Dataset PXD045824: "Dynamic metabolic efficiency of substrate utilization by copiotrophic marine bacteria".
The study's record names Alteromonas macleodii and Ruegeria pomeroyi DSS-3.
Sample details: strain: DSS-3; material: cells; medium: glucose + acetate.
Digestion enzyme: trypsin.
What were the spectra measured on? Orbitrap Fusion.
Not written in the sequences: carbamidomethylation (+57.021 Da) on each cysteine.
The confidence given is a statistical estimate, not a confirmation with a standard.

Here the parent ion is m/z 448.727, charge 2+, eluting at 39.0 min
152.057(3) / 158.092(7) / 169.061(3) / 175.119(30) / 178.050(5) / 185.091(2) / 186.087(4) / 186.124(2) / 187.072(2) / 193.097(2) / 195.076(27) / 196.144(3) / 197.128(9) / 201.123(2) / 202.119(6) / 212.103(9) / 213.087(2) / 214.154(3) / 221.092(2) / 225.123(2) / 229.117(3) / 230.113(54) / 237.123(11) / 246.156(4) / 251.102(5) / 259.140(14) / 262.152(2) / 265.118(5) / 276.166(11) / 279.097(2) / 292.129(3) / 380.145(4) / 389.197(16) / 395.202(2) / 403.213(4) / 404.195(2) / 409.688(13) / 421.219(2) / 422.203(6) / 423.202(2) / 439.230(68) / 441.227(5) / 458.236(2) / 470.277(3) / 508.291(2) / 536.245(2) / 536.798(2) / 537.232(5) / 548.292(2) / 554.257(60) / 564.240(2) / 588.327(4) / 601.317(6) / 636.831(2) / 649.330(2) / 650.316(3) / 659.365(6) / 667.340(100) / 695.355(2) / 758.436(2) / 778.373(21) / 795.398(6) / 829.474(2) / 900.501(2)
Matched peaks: {"158.092": "y1-17", "175.119": "y1", "201.123": "internal-ID-28", "202.119": "a2", "212.103": "b2-18", "213.087": "b2-17", "229.117": "internal-ID", "230.113": "b2", "237.123": "internal-YT-28", "251.102": "internal-DY-28", "259.140": "y2-17", "265.118": "internal-YT", "276.166": "y2", "279.097": "internal-DY", "380.145": "internal-DYT", "389.197": "y6-18^2", "421.219": "y3-18", "422.203": "y3-17", "439.230": "y3", "536.245": "y4-18", "537.232": "y4-17", "554.257": "y4", "649.330": "y5-18", "650.316": "y5-17", "667.340": "y5", "778.373": "y6-17", "795.398": "y6"}
Match: TQIDYTR 0.99
Formula: C38H61N11O14; Calculated mass: 895.4399 Da; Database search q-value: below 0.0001; Precursor neutral mass: 895.439 Da